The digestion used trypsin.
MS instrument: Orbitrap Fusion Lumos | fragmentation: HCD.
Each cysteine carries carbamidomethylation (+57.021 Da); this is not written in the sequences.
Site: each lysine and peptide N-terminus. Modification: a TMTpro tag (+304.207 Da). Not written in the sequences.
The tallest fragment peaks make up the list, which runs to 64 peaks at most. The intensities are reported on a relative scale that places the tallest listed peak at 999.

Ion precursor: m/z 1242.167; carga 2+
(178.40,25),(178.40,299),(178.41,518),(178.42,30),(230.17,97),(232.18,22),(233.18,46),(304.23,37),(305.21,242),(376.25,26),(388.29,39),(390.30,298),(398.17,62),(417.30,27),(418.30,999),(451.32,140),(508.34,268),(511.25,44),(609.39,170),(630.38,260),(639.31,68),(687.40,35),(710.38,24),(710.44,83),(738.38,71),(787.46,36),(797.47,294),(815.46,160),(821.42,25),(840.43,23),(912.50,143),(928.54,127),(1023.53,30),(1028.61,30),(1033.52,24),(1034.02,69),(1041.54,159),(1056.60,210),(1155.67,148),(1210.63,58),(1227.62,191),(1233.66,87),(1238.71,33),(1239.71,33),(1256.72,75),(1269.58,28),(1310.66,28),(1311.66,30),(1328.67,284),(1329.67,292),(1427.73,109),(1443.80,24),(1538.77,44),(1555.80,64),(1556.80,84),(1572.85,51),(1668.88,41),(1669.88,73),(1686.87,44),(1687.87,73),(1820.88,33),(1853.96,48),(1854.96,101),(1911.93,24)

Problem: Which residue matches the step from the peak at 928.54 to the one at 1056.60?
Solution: They sit 128.06 apart, and that matches glutamine (Q) (residue mass 128.06).

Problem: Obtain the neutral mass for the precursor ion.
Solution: The value is 2482.319 Da, the product of (m/z − 1.00728) and 2.

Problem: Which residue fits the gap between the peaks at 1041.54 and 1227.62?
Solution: A residue mass of 186.08, that of tryptophan (W), matches the observed gap of 186.08.

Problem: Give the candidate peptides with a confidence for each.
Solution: LPDGQLQVTWEDSTTGK
Conf.: very strong, 99%

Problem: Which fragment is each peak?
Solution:
y1: 451.32
y2: 508.34
y3: 609.39
y4: 710.44
y5: 797.47
y6: 912.50
y7: 1041.54
y8: 1227.62
y9: 1328.67
y10: 1427.73
y11: 1555.80
y12: 1668.88
y14: 1853.96
y16^2: 1033.52
b1: 418.30
b3: 630.38
b4: 687.40
b5: 815.46
b6: 928.54
b7: 1056.60
b8: 1155.67
b9: 1256.72
b12: 1686.87
y7-H2O: 1023.53
y9-H2O: 1310.66
y11-NH3: 1538.77
b9-H2O: 1238.71
a1: 390.30
a5: 787.46
a7: 1028.61
parent-NH3^2: 1233.66
int PDGQ: 398.17
int PDGQL: 511.25
int PDGQLQ: 639.31
tag ion: 305.21
b9-H2O isotope: 1239.71
y9-H2O isotope: 1311.66
y9 isotope: 1329.67
y11 isotope: 1556.80
y12 isotope: 1669.88
b12 isotope: 1687.87
y14 isotope: 1854.96

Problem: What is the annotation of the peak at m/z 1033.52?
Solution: Ion: y16^2. m/z: 1033.52. Corresponds to the last 16 residues (PDGQLQVTWEDSTTGK), charge 2+.

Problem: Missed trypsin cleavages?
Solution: Missed sites: 0.

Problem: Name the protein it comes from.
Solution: Thioredoxin reductase 2, mitochondrial (TXNRD2, Q9NNW7), residues 287 to 303.

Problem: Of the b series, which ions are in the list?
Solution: b1, b3, b4, b5, b6, b7, b8, b9 and b12.